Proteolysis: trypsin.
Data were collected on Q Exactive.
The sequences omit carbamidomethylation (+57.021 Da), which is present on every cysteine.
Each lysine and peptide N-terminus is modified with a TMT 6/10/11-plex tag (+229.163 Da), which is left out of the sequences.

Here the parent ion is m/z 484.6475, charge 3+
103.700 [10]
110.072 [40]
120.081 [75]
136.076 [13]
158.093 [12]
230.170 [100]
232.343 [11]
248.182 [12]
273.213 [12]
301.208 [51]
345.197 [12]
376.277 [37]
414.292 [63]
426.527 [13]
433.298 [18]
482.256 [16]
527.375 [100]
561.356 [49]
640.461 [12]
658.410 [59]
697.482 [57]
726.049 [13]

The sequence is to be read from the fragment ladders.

The precursor is at m/z 484.6475, its charge is 3+, and its neutral mass is 1450.921 Da.

y ladder from the C-terminus, baseline water + proton = 19.018:
y1 376.277: +357.259 = K(+229.16)
y2 433.298: +57.021 = G
y(n) 561.356: +128.058 = a gap consistent with Q, or A + G
y(n) 658.410: +97.054 = P
Spacing between the final y ion and MH+: 793.52 = an unresolved gap

With a proton (1.007) as the starting point, the b ladder from the N-terminus reads:
b1 301.208: +300.201 = A with the terminal +229.16
b2 414.292: +113.084 = L/I
b3 527.375: +113.083 = L/I
b4 640.461: +113.086 = L/I
b5 697.482: +57.021 = G

Given the precursor mass, the b ion at 697.482 and the y ion at 658.410 break bonds that are 97.04 apart: P

Together the steps give ALLLGPP(128.058 Da)GK, with each open stretch written as its mass. Any L could be I.

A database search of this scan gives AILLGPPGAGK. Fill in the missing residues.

128.058: GA, 128.059 by calculation
Peptide mass: 1450.928 Da (calculated).

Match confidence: near certain
Identified fragments: 230.170 tag ion | 273.213 a1 | 301.208 b1 | 376.277 y1 | 414.292 b2 | 433.298 y2 | 527.375 b3 | 561.356 y4 | 640.461 b4 | 658.410 y5 | 697.482 b5